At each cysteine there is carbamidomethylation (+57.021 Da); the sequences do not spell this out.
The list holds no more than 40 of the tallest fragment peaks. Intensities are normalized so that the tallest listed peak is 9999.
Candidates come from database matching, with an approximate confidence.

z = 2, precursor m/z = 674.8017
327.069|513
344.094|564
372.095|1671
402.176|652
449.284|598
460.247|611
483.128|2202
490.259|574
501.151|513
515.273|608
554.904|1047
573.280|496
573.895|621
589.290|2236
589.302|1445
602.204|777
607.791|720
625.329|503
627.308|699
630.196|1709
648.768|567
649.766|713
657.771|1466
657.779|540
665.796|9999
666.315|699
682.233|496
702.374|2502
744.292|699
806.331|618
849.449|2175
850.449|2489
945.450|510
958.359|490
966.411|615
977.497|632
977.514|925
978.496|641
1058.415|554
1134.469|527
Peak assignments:
- 460.247: y4
- 589.290: y5
- 702.374: y6
- 849.449: y7
- 977.497: y8
- 372.095: b2
- 483.128: b3-NH3
- 630.196: b4-NH3
- 344.094: a2
- 665.796: parent-H2O 2+
- 978.496: y8 13C
Peptide candidates:
1) QY[Phospho]QFLEDAVR: 0.99
Chemical formula: C57H86N15O21P | Error: +2.1 ppm | Matched intensity: 54% | Bond coverage: 5 of 9 | Observed mass: 1347.589 Da | Specificity: one end was not made by the enzyme | Order taken from the database: Q1-Y2, D7-R10

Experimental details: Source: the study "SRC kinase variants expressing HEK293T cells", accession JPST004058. Taxon: Homo sapiens. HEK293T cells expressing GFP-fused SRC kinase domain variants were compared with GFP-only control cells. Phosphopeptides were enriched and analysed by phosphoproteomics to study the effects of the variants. Recorded for this sample: strain: HEK293T; material: cell lysate; extract: TiO2 phosphopeptide enrichment. Enzyme: trypsin.